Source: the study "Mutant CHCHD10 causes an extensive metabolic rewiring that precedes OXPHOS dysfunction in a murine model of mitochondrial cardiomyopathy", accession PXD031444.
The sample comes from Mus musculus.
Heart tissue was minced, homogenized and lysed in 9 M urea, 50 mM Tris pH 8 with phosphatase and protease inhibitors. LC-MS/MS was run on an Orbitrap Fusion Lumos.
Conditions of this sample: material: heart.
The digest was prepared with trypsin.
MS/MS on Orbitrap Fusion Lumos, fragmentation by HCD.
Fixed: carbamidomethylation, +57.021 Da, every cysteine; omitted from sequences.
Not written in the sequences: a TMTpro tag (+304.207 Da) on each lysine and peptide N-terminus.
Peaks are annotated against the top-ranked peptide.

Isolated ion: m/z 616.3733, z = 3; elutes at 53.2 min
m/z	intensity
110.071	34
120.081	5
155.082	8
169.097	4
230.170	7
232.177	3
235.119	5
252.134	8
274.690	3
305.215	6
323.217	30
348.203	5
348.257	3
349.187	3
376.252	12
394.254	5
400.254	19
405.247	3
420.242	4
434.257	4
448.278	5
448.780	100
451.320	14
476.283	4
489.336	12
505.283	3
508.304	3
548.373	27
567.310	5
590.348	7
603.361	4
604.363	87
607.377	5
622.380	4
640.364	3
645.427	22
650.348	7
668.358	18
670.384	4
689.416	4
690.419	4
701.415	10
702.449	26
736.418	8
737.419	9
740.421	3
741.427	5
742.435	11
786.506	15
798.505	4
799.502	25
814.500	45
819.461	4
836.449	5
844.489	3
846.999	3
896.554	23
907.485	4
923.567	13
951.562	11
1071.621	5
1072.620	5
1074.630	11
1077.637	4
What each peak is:
- y(1), 451.32
- y(2), 548.37
- y(2)++, 274.69
- y(3), 645.43
- y(3)++, 323.22
- y(4), 702.45
- y(5), 799.50
- y(5)++, 400.25
- y(6), 896.55
- y(6)++, 448.78
- y(9)++, 622.38
- b(1), 376.25
- b(2), 489.34
- b(3), 604.36
- b(4), 701.42
- b(5), 814.50
- b(6), 951.56
- b(6)++, 476.28
- a(1), 348.26
- a(5), 786.51
- a(6), 923.57
- internal-PG, 155.08
- internal-HP, 235.12
- internal-PPG, 252.13
- internal-PLH, 348.20
- internal-PPGP, 349.19
- imm H, 110.07
- tag ion, 305.22
Call: ALDPLHPPGPPK (very strong)
Modifications: only the fixed ones; Molecular formula: C74[13C]14H141N17[15N]4O21; Calculated monoisotopic mass: 1846.0962 Da; Intensity explained: 75%; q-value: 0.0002; Protein match: Titin (Ttn, A2ASS6); Position in protein: 19192-19203; Species: Mus musculus